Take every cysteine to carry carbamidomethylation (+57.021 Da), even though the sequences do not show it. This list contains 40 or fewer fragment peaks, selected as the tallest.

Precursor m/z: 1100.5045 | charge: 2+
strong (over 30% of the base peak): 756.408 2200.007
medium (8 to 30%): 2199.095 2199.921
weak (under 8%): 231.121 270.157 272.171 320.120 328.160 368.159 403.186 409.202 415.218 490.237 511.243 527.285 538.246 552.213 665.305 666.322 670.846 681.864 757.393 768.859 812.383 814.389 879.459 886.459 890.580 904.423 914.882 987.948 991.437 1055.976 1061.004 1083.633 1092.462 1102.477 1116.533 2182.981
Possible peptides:
1. LDSSYVFGNTCAEPNAWIR - 60%
Neutral mass: 2198.994 Da
What each peak is:
b4 403.186
b6 665.305
y11++ 666.322
y6 756.408
b7 812.383
y9 1116.533
parent 2200.007

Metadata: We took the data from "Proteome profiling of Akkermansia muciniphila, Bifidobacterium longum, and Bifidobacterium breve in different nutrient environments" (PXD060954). The sample was taken from Akkermansia muciniphila ATCC BAA-835. The sample: strain: ATCC BAA-835; treatment: monoculture; medium: BHI base medium; material: cell pellet; time: 24 h. Digestion was done with trypsin. Instrument: timsTOF Pro.